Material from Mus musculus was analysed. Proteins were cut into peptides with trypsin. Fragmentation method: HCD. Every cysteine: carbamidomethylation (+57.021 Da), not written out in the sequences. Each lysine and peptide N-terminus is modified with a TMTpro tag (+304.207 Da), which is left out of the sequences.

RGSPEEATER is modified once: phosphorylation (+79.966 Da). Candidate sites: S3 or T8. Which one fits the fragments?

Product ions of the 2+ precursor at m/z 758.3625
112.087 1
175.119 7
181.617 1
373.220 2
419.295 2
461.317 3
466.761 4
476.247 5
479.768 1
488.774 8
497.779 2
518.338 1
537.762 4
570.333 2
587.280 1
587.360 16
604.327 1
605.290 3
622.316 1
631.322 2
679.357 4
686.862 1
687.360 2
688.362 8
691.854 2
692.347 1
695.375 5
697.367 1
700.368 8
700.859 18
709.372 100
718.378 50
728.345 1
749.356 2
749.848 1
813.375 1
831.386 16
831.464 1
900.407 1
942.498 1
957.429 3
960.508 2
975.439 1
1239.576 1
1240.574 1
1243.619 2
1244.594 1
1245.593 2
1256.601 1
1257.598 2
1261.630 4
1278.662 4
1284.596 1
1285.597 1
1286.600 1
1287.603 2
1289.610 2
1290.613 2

Fits S3, not T8: y4 at 476.247, y5 at 605.290 and y7 at 831.386. The modification is assigned to S3: RGS[+79.9663]PEEATER.

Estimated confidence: firm
Peak assignments:
| m/z | ion |
|---|---|
| 112.087 | immonium R-NH3 |
| 175.119 | y1 |
| 461.317 | b1 |
| 476.247 | y4 |
| 518.338 | b2 |
| 587.280 | y5-H2O |
| 587.360 | b3-H3PO4 |
| 605.290 | y5 |
| 622.316 | b9-H3PO4^2 |
| 709.372 | precursor-H3PO4^2 |
| 749.356 | precursor-H2O^2 |
| 749.848 | precursor-NH3^2 |
| 813.375 | y7-H2O |
| 831.386 | y7 |
| 900.407 | y8-H3PO4 |
| 942.498 | b6-H3PO4 |
| 957.429 | y9-H3PO4 |
| 1243.619 | b9-H3PO4 |